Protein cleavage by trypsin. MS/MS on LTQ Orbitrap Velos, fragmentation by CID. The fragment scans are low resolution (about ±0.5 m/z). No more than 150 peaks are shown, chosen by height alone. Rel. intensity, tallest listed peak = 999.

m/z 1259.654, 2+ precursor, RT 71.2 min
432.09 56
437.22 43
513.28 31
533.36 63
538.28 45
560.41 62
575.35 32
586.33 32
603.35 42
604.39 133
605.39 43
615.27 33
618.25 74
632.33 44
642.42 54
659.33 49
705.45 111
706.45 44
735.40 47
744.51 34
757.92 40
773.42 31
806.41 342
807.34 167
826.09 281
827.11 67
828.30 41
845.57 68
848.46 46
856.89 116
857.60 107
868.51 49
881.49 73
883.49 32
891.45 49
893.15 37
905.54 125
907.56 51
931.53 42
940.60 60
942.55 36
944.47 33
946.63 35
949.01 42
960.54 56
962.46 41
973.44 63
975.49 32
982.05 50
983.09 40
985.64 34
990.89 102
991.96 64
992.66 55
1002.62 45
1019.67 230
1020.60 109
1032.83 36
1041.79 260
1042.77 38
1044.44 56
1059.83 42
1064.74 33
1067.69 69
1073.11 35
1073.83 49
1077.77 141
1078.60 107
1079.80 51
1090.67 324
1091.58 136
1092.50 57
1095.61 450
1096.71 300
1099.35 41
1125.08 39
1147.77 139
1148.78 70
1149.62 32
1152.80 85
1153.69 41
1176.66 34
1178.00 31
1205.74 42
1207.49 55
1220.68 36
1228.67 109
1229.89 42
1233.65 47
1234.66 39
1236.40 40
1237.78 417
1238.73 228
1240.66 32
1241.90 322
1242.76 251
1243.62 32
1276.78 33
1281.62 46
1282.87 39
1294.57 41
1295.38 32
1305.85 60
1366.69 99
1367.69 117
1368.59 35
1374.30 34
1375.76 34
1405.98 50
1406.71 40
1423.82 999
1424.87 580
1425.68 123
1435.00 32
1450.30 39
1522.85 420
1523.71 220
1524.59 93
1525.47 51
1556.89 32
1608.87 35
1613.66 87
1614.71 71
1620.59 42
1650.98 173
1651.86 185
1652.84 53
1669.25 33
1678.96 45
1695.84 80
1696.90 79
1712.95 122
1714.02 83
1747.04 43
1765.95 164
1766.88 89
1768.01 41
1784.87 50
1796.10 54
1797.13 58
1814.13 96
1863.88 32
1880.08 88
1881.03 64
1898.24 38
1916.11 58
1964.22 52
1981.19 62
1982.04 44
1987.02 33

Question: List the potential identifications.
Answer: [Gln->pyro-Glu]-QILVTTNDKVGEFANVTTALSDAK
How sure: secure, 99%

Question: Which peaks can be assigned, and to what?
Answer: 533.36 y5, 604.39 y6, 705.45 y7, 806.41 y8, 905.54 y9, 1019.67 y10, 1090.67 y11, 1237.78 y12, 1366.69 y13, 1423.82 y14, 1522.85 y15, 1650.98 y16, 826.09 y16^2+, 1765.95 y17, 1880.08 y18, 1041.79 y20^2+, 1147.77 y22^2+, 868.51 b8, 1095.61 b10, 1152.80 b11, 1712.95 b16, 1814.13 b17, 1002.62 y10-NH3, 1220.68 y12-NH3, 1406.71 y14-NH3, 735.40 b7-H2O, 1077.77 b10-H2O, 1695.84 b16-NH3, 1067.69 a10, 605.39 y6 isotope, 706.45 y7 isotope, 807.34 y8 isotope, 1020.60 y10 isotope, 1091.58 y11 isotope, 1096.71 b10 isotope, 1153.69 b11 isotope, 1238.73 y12 isotope, 1424.87 y14 isotope, 1523.71 y15 isotope, 1651.86 y16 isotope, 1696.90 b16-NH3 isotope, 1714.02 b16 isotope, 1766.88 y17 isotope, 1881.03 y18 isotope

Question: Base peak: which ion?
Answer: Ion y14 is the peak at m/z 1423.82: the last 14 residues (GEFANVTTALSDAK), charge 1+.

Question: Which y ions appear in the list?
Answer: y5, y6, y7, y8, y9, y10, y11, y12, y13, y14, y15, y16, y17, y18, y20 and y22.

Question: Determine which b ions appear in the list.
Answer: b8, b10, b11, b16 and b17.

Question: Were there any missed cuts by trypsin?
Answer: 1: after K9.